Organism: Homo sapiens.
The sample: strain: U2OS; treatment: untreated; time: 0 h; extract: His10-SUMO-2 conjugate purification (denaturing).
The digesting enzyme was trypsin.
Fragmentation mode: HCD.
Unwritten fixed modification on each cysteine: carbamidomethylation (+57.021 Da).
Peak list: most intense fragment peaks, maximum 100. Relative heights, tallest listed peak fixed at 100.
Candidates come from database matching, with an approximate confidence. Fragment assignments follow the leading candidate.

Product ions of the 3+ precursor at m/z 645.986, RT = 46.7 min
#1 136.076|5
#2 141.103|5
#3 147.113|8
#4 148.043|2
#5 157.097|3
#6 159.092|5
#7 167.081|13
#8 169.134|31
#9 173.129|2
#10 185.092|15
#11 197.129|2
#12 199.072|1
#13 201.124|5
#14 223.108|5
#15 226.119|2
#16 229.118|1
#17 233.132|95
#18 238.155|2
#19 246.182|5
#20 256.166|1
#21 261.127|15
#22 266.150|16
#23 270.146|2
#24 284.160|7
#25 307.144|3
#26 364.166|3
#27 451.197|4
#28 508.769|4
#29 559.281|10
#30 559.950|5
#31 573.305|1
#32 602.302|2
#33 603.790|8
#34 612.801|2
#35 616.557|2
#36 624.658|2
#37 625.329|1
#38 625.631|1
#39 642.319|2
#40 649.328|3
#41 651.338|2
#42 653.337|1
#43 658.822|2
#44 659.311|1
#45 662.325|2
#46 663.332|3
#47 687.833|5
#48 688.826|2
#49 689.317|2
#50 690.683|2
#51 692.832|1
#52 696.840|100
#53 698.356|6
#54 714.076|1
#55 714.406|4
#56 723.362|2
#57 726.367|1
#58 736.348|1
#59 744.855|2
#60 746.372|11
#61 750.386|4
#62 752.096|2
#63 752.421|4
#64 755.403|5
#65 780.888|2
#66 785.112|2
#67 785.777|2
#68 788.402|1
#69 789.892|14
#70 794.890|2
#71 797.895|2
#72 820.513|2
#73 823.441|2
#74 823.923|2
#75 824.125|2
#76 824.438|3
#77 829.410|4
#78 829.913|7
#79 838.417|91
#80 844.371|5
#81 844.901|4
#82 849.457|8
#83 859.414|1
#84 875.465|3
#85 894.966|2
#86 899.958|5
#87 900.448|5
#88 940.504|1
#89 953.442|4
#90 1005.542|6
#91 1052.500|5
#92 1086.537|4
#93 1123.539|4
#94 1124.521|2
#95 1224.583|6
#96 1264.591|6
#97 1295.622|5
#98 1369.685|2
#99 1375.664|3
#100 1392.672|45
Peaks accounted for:
147.11	y1+
157.10	int PS-CO
167.08	int PS-H2O
185.09	int PS
197.13	b2-CH4SO+
233.13	a2+
261.13	b2+
266.15	int PSV-H2O
270.15	int PAT
284.16	int PSV
307.14	y2+
364.17	y3+
451.20	y4+
559.28	y16+++
603.79	y11-H2O++
612.80	y11++
624.66	p-CH4SO+++
687.83	y13-H2O++
696.84	y13++
746.37	y14++
780.89	y15-H2O++
789.89	y15++
829.41	y16-H2O++
829.91	y16-NH3++
838.42	y16++
894.97	y17++
1052.50	y9+
1123.54	y10+
1224.58	y11+
1295.62	y12+
1392.67	y13+
Suggested sequence: M[Oxidation]LPSVPATAVRVSCSGCK
Probability: 99%
Alternative assignments: -
Mods: oxidation on M1
Chemical formula: C79H138N24O26S3
From protein: Zinc finger MYM-type protein 4 (ZMYM4, Q5VZL5)
Residues: 328-345
Taxon: Homo sapiens
Stretches of unproven order: V10-C14